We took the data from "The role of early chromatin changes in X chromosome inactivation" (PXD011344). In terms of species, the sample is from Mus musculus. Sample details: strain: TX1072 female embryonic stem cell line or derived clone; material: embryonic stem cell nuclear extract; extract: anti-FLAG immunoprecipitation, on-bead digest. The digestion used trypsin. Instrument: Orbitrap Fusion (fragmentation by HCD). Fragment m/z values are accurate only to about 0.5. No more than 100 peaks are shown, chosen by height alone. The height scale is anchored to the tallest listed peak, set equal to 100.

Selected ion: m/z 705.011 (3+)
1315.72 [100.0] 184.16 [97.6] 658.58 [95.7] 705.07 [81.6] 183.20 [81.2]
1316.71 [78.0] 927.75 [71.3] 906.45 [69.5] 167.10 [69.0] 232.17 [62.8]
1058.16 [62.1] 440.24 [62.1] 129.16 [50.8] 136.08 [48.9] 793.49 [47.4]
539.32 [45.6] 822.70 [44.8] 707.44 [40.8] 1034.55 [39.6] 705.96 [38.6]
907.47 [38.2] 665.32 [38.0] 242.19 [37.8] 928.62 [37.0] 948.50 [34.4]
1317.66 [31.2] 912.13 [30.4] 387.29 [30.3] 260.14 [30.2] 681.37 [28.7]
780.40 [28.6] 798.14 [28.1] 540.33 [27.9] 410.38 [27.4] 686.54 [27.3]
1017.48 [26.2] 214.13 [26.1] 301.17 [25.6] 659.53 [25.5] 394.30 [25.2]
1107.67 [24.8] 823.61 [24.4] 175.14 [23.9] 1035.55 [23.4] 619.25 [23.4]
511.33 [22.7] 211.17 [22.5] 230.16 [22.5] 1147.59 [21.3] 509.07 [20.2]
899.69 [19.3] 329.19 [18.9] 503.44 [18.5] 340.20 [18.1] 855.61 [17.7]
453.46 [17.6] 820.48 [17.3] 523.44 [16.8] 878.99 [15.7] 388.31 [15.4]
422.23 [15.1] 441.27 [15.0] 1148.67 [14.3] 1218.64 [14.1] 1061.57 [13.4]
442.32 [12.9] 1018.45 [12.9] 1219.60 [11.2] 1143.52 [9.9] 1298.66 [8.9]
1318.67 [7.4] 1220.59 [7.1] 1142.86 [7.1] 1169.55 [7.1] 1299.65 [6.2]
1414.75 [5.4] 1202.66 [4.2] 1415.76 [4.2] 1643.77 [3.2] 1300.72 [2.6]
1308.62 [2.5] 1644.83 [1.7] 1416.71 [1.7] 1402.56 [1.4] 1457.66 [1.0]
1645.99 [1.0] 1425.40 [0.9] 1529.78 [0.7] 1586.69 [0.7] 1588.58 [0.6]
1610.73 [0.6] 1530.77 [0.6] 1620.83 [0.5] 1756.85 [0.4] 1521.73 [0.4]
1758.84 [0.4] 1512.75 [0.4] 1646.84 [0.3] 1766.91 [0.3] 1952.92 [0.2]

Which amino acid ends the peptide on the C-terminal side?
K (lysine).

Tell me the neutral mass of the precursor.
2112.011 Da. Working: subtract the proton mass 1.00728 from the m/z, then multiply by 3.

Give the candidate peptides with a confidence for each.
QMPIGGDVPALQLQYDHCK [0.99]

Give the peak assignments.
129.16 y1-H2O | 136.08 imm Y | 232.17 a2 or y2-H2O | 242.19 b2-H2O | 260.14 b2 | 329.19 a3 | 340.20 b3-NH3 | 387.29 y3 | 658.58 y11++ | 665.32 y5 | 681.37 b7-H2O | 780.40 b8-H2O | 793.49 y6 | 822.70 y15++ | 878.99 y16++ | 906.45 y7 | 907.47 y7 M+1 | 927.75 y17++ | 948.50 b10-H2O | 1017.48 y8-NH3 | 1018.45 y8-NH3 M+1 | 1034.55 y8 | 1035.55 y8 M+1 | 1061.57 b11-H2O | 1147.59 y9 | 1148.67 y9 M+1 | 1218.64 y10 | 1219.60 y10 M+1 | 1298.66 y11-NH3 | 1299.65 y11-NH3 M+1 | 1315.72 y11 | 1316.71 y11 M+1 | 1414.75 y12 | 1415.76 y12 M+1 | 1529.78 y13 | 1530.77 y13 M+1 | 1643.77 y15 | 1644.83 y15 M+1 | 1756.85 y16

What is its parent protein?
Utrophin (Utrn, E9Q6R7), residues 2583 to 2601 (shared; other genes: 1).

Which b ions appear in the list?
b2.

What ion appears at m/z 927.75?
m/z 927.75 represents y17++, namely the last 17 residues (PIGGDVPALQLQYDHCK), charge 2+.